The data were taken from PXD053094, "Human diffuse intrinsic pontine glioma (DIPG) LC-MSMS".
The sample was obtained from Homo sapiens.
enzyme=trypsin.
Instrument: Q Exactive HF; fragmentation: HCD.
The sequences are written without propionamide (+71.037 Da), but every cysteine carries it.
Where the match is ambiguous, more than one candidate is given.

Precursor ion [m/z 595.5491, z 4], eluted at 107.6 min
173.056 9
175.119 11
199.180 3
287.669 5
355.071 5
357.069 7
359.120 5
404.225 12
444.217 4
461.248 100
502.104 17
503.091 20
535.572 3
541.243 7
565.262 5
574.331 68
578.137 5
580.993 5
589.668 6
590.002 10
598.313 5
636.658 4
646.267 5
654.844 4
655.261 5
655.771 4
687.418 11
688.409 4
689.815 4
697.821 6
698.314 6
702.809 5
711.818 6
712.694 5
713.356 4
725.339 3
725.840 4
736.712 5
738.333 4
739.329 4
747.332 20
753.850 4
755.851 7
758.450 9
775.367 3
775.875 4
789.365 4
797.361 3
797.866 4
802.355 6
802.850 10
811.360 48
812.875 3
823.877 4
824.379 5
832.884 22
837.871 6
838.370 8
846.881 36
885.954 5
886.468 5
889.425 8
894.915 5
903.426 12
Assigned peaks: none
Best hit: no confident match